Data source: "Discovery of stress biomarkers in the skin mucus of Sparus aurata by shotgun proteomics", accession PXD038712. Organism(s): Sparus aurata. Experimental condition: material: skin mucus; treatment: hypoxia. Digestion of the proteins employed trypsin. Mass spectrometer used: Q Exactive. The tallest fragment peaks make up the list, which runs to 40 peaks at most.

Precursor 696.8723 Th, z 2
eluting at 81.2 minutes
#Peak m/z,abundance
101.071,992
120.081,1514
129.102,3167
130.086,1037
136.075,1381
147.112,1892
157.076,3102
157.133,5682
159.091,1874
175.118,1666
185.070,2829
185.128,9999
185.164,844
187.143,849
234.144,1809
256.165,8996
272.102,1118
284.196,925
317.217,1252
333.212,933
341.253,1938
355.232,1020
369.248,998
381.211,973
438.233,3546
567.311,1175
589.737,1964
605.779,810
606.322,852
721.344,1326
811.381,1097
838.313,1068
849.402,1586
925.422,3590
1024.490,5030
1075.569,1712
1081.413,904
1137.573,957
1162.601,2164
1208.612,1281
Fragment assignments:
ion	m/z
y(1)	147.112
y(2)	234.144
y(3)	333.212
y(5)	567.311
y(7)	811.381
y(8)	925.422
y(9)	1024.490
y(10)	1137.573
y(11)	1208.612
b(2)	185.128
b(3)	256.165
b(4)	369.248
y(1)-18	129.102
y(1)-17	130.086
a(2)	157.133
a(4)	341.253
int. AIV	284.196
int. AAIV	355.232
imm. F	120.081
Possible peptides:
- LAAIVNDESFVSK 99%
Precursor mass error: +0.3 ppm | Intensity explained: 62% | Bonds covered: 9 of 12 | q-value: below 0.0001 | Protein match: Pre-mRNA-splicing factor SYF1 (XAB2, A0A671XFX3) | Protein's organism: Sparus aurata | Stretches of unproven order: L1-A2, D7-E8, S9-F10